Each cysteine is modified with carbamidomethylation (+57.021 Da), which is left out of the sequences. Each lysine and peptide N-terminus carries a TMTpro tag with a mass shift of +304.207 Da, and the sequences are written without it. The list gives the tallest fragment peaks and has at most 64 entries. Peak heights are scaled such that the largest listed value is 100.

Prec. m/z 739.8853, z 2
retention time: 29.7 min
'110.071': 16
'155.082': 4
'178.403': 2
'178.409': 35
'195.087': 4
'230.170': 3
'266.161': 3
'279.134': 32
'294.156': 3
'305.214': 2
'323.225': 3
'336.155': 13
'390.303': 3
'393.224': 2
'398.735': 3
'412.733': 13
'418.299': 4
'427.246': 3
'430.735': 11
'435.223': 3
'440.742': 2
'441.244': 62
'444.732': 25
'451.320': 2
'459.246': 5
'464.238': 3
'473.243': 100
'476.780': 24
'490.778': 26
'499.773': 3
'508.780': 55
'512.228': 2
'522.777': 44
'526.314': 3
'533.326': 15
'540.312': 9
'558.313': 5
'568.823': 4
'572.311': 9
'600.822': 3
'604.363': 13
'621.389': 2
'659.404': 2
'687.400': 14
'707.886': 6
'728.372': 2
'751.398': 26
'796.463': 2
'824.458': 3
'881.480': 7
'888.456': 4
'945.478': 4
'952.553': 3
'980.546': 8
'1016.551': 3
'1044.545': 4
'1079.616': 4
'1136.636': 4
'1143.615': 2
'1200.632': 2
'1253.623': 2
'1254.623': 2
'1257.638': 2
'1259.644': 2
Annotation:
279.134 y2
336.155 y3
435.223 y4
728.372 y7
418.299 b1
533.326 b2
604.363 b3
751.398 b4
888.456 b5
444.732 b5²⁺
945.478 b6
473.243 b6²⁺
1044.545 b7
522.777 b7²⁺
1143.615 b8
572.311 b8²⁺
1200.632 b9
600.822 b9²⁺
687.400 b4-CH4SO
824.458 b5-CH4SO
881.480 b6-CH4SO
464.238 b6-H2O²⁺
980.546 b7-CH4SO
1079.616 b8-CH4SO
1136.636 b9-CH4SO
390.303 a1
1016.551 a7
707.886 prec-CH4SO²⁺
155.082 internal GP
195.087 internal HG
294.156 internal HGV
393.224 internal HGVV
110.071 imm(H)
305.214 cleaved tag
Rank 1: IDAM[+15.9949]HGVVGPY (prob. 0.99)
Modified residues: oxidation on M4 | Monoisotopic mass: 1477.7560 Da | Precursor error: +0.0 ppm | Share of listed intensity explained: 57% | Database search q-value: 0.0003 | Protein's organism: Homo sapiens | Precursor neutral mass: 1477.756 Da | Peptide ends: one end was not made by the enzyme | Order not shown by the fragments: P10-Y11

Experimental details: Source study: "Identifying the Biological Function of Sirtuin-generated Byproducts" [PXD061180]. Material from Homo sapiens was analysed. Recorded for this sample: strain: HCT116; material: cell lysate; extract: soluble fraction after 48-58 °C heat gradient; multiplexed treatments: water control, O-acetyl-ADP-ribose, ADP-ribose, nicotinamide, NAD, AMP (1 mM each). Digested with trypsin. Note that the data were acquired on Orbitrap Fusion Lumos with HCD fragmentation.